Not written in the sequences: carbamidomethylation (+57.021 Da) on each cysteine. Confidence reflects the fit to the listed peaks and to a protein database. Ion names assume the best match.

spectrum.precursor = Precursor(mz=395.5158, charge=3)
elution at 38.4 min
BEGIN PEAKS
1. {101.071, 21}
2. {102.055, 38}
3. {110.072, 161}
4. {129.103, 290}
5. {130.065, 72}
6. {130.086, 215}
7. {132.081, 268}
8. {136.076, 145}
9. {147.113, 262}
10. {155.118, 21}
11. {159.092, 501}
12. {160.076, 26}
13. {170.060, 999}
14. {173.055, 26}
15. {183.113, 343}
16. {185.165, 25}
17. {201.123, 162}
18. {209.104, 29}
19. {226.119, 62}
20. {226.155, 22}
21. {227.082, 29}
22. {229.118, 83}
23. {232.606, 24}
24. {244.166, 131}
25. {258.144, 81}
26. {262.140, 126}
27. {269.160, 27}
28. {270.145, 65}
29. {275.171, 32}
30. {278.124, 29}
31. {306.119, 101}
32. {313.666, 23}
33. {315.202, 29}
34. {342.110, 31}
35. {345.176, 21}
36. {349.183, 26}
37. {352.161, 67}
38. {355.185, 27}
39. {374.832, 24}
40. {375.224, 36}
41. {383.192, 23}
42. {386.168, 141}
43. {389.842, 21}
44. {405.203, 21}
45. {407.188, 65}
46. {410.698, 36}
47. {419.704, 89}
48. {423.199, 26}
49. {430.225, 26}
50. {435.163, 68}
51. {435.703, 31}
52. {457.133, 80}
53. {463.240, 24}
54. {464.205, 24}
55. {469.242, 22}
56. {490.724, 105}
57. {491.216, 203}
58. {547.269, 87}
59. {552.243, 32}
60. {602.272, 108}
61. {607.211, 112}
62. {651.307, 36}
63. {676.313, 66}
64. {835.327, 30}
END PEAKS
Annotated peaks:
m/z 101.07: imm Q
m/z 102.06: imm E
m/z 110.07: imm H
m/z 129.10: y1-18
m/z 130.09: y1-17
m/z 147.11: y1
m/z 159.09: imm W
m/z 262.14: y2
m/z 375.22: y3
m/z 389.84: p-17^3
m/z 407.19: y7^2
m/z 435.70: y8^2
m/z 490.72: y9-18^2
m/z 491.22: b4-18
m/z 547.27: y5
m/z 676.31: y6
Rank 1: WQGHEGDIDK (99%)
Formula: C51H73N15O18; Bond coverage: 7 of 9; From protein: Beta-1,3-galactosyl-O-glycosyl-glycoprotein beta-1,6-N-acetylglucosaminyltransferase 3 (GCNT3, O95395); Organism: Homo sapiens; Observed mass: 1183.526 Da

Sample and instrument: Sample organism: Homo sapiens. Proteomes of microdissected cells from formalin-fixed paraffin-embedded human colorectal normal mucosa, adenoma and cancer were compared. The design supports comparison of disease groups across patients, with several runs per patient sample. Cleavage enzyme: trypsin. Peptides were fragmented with HCD.